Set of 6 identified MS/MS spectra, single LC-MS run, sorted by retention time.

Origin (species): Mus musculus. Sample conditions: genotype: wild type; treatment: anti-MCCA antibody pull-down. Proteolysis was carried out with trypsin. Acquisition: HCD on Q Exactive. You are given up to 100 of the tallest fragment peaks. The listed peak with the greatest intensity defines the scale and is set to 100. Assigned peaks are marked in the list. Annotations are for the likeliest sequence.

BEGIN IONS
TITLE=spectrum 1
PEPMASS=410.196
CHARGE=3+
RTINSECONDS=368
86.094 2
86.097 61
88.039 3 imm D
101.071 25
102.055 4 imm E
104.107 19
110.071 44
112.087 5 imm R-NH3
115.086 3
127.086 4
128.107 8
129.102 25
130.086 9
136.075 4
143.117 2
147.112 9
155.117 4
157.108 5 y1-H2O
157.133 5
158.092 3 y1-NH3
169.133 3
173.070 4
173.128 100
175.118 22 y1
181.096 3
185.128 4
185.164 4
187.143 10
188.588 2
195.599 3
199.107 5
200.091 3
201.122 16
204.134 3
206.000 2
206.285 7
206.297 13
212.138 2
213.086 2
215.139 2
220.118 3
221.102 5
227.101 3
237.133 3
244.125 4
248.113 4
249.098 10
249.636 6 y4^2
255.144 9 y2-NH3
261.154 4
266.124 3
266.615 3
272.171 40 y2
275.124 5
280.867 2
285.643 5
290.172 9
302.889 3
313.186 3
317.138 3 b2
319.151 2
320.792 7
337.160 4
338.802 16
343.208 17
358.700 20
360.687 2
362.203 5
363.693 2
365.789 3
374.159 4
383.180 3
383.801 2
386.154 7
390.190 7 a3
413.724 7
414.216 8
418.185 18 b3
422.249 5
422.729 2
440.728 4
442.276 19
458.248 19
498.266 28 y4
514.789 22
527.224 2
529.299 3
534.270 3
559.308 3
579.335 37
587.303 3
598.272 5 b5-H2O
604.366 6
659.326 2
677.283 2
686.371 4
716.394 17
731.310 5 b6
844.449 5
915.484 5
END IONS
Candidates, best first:
* RC(+57.02)TPTDPEPR	secure
Modifications: carbamidomethylation on C2; Order not fixed by the main ion series: R1-C2, P4-D6, P7-E8
Further peaks fit a co-eluting peptide: TVIAQHHVAPR (3+), giving b2 201.12, y3 343.21, y4 442.28, y5 579.34, y6 716.39, y7 844.45, y8 915.48

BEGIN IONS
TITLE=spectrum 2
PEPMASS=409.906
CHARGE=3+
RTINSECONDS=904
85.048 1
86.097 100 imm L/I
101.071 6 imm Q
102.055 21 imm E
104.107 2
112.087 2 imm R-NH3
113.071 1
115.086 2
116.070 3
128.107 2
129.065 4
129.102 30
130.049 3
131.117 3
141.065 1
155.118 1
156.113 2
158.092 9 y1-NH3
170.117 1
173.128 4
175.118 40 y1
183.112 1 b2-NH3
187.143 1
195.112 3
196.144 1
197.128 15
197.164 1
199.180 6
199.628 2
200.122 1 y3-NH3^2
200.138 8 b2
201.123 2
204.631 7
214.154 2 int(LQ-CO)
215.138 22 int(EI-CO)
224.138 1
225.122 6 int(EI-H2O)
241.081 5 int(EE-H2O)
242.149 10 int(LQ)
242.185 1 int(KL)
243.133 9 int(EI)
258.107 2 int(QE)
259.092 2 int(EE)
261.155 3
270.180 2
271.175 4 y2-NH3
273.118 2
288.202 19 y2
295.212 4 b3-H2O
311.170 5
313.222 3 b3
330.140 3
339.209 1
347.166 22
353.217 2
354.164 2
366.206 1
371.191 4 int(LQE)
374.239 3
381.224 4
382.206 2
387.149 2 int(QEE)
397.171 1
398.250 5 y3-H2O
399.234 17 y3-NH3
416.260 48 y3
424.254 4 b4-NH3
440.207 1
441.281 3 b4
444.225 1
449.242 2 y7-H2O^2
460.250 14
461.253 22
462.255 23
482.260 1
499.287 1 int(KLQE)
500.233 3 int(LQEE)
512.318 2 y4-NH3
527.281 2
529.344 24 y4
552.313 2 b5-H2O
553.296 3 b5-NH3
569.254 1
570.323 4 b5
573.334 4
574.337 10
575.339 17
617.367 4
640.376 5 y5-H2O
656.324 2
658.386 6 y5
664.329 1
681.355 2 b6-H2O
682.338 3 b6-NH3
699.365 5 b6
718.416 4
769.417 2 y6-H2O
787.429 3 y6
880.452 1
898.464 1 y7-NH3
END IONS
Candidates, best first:
* AKLQEEIQLR	secure
Modifications: none; Order not fixed by the main ion series: A1-K2

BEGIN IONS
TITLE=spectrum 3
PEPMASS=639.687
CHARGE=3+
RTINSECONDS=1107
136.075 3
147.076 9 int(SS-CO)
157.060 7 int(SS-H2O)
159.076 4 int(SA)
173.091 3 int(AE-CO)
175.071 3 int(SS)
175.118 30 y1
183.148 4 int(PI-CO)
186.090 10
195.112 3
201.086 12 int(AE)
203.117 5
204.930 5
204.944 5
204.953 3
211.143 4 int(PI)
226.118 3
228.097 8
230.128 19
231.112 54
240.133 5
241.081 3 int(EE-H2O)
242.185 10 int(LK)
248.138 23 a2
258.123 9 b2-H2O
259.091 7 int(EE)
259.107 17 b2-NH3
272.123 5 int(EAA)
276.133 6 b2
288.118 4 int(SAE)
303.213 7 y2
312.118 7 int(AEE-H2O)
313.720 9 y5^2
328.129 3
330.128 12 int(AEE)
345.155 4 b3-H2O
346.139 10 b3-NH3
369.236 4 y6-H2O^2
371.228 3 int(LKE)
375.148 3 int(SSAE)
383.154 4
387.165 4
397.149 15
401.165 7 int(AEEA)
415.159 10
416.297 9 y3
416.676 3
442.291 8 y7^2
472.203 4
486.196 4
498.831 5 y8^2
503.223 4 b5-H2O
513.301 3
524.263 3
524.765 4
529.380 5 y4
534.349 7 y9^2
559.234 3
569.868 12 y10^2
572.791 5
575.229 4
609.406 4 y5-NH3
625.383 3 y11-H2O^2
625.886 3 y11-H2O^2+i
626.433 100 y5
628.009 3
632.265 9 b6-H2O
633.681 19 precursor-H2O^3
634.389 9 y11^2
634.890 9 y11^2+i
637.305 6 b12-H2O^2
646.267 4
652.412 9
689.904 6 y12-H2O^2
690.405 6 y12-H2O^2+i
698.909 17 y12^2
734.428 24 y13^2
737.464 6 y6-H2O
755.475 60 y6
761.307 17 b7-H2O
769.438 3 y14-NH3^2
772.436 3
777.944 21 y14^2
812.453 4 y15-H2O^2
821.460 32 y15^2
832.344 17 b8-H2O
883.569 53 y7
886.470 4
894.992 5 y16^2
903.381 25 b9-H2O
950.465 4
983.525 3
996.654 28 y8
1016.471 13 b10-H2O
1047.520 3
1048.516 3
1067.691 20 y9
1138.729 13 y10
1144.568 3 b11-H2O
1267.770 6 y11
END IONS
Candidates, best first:
* QFSSAEEAALKEPIIKR	secure
Modifications: none; Order not fixed by the main ion series: none

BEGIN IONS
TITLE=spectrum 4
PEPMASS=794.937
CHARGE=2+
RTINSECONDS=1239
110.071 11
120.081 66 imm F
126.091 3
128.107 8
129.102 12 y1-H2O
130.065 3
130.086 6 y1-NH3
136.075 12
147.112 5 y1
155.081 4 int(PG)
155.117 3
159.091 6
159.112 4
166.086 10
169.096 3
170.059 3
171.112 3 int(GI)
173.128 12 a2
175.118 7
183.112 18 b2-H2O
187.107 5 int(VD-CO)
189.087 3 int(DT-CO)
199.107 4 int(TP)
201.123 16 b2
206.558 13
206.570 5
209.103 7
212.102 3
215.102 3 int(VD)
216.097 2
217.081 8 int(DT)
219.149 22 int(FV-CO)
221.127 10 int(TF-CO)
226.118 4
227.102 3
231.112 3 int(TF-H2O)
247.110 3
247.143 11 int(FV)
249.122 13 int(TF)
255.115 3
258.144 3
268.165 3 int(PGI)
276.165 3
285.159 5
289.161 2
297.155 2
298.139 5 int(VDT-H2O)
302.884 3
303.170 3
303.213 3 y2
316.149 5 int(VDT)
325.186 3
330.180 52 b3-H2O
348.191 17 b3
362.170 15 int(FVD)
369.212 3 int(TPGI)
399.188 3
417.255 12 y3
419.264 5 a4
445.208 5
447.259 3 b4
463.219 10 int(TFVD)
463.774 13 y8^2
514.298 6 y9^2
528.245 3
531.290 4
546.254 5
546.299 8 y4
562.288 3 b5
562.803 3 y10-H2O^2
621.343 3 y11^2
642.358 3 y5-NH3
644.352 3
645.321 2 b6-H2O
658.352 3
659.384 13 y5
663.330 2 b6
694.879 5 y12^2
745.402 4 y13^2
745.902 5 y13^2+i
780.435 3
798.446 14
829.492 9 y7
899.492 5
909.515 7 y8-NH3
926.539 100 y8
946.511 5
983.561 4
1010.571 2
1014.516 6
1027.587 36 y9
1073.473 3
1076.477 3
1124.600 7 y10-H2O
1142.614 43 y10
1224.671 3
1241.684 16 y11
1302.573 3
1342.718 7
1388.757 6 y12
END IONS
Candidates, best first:
* VTFVDTPGIIENRK	secure
Modifications: none; Order not fixed by the main ion series: G8-I9

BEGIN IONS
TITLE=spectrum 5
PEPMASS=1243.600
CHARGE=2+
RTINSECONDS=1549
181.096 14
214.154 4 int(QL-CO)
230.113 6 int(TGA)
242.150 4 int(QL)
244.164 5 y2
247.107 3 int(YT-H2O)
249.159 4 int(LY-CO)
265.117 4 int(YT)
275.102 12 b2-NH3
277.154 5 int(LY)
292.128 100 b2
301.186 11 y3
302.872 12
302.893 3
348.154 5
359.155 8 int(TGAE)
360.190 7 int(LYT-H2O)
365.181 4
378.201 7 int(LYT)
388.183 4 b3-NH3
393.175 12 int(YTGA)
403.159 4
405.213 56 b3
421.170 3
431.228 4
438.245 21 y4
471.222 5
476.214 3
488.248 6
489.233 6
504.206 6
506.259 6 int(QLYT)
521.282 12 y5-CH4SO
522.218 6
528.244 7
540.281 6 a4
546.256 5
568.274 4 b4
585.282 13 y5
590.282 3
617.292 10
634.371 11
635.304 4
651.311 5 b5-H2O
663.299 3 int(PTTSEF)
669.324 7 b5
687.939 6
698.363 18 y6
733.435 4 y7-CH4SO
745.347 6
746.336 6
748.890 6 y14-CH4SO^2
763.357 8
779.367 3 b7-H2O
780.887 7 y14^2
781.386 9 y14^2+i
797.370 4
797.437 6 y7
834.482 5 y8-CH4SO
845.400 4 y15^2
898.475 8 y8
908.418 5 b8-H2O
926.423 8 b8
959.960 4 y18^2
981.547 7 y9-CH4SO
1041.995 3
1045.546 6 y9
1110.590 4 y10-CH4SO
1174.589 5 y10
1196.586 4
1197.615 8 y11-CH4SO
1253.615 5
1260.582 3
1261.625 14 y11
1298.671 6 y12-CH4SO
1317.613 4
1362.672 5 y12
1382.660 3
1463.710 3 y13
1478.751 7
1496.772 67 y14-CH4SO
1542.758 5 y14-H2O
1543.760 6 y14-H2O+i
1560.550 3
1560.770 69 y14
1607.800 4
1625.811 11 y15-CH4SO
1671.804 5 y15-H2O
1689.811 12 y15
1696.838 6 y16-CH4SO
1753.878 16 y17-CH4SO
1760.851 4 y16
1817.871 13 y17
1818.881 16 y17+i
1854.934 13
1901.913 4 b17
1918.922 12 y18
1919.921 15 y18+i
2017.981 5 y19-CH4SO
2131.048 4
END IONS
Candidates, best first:
* YQLYTGAEPTTSEFTVLM(+15.99)HGPK	secure
Modifications: oxidation on M18; Order not fixed by the main ion series: Y1-Q2, P21-K22

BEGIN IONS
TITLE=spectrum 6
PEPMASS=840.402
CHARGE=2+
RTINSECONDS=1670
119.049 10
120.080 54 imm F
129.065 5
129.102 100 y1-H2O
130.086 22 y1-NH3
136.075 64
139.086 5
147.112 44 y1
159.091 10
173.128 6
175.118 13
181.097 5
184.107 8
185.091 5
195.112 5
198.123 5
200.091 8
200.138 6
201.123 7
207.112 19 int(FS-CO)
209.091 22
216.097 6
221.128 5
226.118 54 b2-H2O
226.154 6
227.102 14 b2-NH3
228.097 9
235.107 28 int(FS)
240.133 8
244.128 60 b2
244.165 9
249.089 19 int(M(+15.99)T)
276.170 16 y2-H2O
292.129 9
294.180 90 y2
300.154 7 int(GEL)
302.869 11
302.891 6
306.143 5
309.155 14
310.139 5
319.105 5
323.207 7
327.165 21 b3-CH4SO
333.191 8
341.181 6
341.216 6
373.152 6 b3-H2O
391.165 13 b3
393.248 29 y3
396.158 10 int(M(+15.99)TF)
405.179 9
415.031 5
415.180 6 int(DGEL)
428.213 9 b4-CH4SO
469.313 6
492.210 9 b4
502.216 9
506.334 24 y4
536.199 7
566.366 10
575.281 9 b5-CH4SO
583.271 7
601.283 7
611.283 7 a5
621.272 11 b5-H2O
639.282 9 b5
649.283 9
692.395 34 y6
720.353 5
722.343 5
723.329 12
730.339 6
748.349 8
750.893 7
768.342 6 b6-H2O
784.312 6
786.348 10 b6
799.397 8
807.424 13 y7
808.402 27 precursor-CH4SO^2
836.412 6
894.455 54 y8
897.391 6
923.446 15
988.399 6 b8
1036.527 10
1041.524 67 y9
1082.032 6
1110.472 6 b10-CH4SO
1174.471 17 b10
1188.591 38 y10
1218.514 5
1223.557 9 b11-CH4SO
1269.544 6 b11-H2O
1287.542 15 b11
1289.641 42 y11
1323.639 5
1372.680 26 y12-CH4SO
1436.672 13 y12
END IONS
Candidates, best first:
* DKM(+15.99)TFFSDGELVFK	secure
Modifications: oxidation on M3; Order not fixed by the main ion series: D1-K2, G9-E10